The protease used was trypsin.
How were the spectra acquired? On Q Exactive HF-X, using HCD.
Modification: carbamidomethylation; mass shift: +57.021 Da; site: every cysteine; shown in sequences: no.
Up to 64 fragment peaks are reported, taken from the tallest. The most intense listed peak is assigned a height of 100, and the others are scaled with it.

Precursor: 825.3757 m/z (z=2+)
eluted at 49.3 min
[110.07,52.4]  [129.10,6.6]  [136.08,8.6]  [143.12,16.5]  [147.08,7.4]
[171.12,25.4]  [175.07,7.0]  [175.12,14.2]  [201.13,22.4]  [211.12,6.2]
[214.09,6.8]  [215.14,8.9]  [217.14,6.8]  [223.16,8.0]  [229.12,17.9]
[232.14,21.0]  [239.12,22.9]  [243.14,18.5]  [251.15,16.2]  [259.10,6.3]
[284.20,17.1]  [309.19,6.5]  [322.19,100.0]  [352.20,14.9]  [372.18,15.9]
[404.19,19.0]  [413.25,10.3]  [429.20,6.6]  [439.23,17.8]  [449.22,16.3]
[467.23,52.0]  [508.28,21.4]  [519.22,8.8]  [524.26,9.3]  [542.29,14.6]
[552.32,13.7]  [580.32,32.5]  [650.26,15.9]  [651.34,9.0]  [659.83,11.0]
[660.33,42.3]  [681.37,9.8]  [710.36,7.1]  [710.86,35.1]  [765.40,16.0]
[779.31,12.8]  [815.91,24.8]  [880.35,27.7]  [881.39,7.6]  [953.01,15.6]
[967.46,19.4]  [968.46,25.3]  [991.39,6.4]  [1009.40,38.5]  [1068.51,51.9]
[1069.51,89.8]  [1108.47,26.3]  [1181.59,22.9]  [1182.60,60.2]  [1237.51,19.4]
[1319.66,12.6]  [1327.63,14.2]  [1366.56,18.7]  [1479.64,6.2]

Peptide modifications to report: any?
Yes, it carries deamidation on N11.

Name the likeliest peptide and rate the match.
1) AVIEEVETEMN[Deamidated]GDGR (secure)

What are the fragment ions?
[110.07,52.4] [?]  [129.10,6.6] [?]  [136.08,8.6] [?]  [143.12,16.5] [a2]  [147.08,7.4] [?]
[171.12,25.4] [b2]  [175.07,7.0] [?]  [175.12,14.2] [y1]  [201.13,22.4] [?]  [211.12,6.2] [?]
[214.09,6.8] [?]  [215.14,8.9] [?]  [217.14,6.8] [?]  [223.16,8.0] [?]  [229.12,17.9] [?]
[232.14,21.0] [y2]  [239.12,22.9] [?]  [243.14,18.5] [?]  [251.15,16.2] [?]  [259.10,6.3] [?]
[284.20,17.1] [b3]  [309.19,6.5] [?]  [322.19,100.0] [?]  [352.20,14.9] [?]  [372.18,15.9] [internal-IEE]
[404.19,19.0] [y4]  [413.25,10.3] [b4]  [429.20,6.6] [?]  [439.23,17.8] [?]  [449.22,16.3] [?]
[467.23,52.0] [?]  [508.28,21.4] [?]  [519.22,8.8] [y5]  [524.26,9.3] [?]  [542.29,14.6] [b5]
[552.32,13.7] [?]  [580.32,32.5] [?]  [650.26,15.9] [y6]  [651.34,9.0] [?]  [659.83,11.0] [?]
[660.33,42.3] [?]  [681.37,9.8] [?]  [710.36,7.1] [?]  [710.86,35.1] [?]  [765.40,16.0] [?]
[779.31,12.8] [y7]  [815.91,24.8] [?]  [880.35,27.7] [y8]  [881.39,7.6] [?]  [953.01,15.6] [?]
[967.46,19.4] [?]  [968.46,25.3] [?]  [991.39,6.4] [y9-H2O]  [1009.40,38.5] [y9]  [1068.51,51.9] [?]
[1069.51,89.8] [?]  [1108.47,26.3] [y10]  [1181.59,22.9] [?]  [1182.60,60.2] [?]  [1237.51,19.4] [y11]
[1319.66,12.6] [?]  [1327.63,14.2] [?]  [1366.56,18.7] [y12]  [1479.64,6.2] [y13]